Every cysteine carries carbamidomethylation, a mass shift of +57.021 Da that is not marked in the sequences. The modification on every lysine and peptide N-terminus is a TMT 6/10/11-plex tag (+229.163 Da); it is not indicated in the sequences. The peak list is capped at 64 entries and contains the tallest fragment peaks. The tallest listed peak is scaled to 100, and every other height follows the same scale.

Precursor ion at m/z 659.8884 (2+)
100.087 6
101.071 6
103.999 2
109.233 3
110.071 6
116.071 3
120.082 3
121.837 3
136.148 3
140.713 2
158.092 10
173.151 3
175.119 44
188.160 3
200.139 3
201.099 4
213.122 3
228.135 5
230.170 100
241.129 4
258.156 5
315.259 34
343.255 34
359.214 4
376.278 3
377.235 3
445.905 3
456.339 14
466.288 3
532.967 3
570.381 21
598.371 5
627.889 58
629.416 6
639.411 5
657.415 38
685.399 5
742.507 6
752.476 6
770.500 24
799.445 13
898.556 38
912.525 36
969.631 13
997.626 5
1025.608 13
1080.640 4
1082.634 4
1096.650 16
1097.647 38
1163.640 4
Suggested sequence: ILNSIQVM[Oxidation]R (0.99)
Modifications: oxidation on M8 | Formula: C54[13C]4H104N15[15N]O16S | Theoretical neutral mass: 1317.7641 Da | Share of listed intensity explained: 77% | Cleavages seen: 8 of 8 | Protein match: Ephrin type-B receptor 2 (EPHB2, P29323) | Protein's organism: Homo sapiens | Observed mass: 1317.762 Da | Order not fixed by the main ion series: none
Peaks accounted for:
100.087 6 none
101.071 6 immonium Q
103.999 2 none
109.233 3 none
110.071 6 none
116.071 3 none
120.082 3 none
121.837 3 none
136.148 3 none
140.713 2 none
158.092 10 y1-NH3
173.151 3 none
175.119 44 y1
188.160 3 none
200.139 3 int. LN-CO
201.099 4 none
213.122 3 none
228.135 5 int. LN
230.170 100 whole tag
241.129 4 none
258.156 5 y2-CH4SO
315.259 34 a1
343.255 34 b1
359.214 4 none
376.278 3 none
377.235 3 none
445.905 3 none
456.339 14 b2
466.288 3 none
532.967 3 none
570.381 21 b3
598.371 5 y5-CH4SO
627.889 58 precursor-CH4SO 2+
629.416 6 a4
639.411 5 none
657.415 38 b4
685.399 5 y6-CH4SO
742.507 6 a5
752.476 6 none
770.500 24 b5
799.445 13 y7-CH4SO
898.556 38 b6
912.525 36 y8-CH4SO
969.631 13 a7
997.626 5 b7
1025.608 13 none
1080.640 4 none
1082.634 4 none
1096.650 16 none
1097.647 38 none
1163.640 4 none

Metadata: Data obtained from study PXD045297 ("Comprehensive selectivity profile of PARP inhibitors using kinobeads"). Material from Homo sapiens was analysed. Experimental condition: material: lysate mix of HEK293, K-562, HepG2 cells and placenta; method: kinobeads pull-down, TMT labelled. Enzyme: trypsin.